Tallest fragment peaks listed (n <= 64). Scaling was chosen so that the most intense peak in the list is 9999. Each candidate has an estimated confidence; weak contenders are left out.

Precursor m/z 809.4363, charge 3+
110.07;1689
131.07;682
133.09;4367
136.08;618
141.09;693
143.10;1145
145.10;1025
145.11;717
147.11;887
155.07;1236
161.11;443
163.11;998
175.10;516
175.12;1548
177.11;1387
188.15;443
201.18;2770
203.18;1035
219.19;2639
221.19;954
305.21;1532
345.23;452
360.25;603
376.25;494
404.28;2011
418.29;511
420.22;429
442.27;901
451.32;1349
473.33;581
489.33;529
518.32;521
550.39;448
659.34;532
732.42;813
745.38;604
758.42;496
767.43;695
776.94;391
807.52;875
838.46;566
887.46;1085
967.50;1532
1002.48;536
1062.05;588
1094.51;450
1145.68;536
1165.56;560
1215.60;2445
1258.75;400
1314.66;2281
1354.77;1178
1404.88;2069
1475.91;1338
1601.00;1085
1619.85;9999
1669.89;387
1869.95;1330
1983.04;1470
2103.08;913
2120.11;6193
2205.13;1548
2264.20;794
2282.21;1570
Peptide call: [iTRAQ8plex]-HIAEEADRK[iTRAQ8plex]YEEVAR isolated at M+2 (0.65); or another sequence or form (0.35)
Measured neutral mass: 2425.287 Da (M+2 peak)
Peak assignments:
- 175.12: y1+ +R
- 345.23: y3+ +VA
- 1354.77: y8+
- 1669.89: y11+ +EAD
- 1869.95: y13+ +AE
- 1983.04: y14+ +I
- 442.27: b1+ +[iTRAQ8plex]-H
- 967.50: b11-NH3++
- 110.07: immonium H
- 136.08: immonium Y
- 305.21: whole tag

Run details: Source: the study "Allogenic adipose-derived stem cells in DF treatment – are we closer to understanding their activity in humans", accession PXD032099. The sample was sourced from Homo sapiens. Sample details: material: wound scraping; clinical group: neuropathic diabetic foot ulcer. Cleavage enzyme: trypsin. Source instrument: Q Exactive. Fragment m/z values are singly charged equivalents where a charge could be assigned, and as recorded otherwise.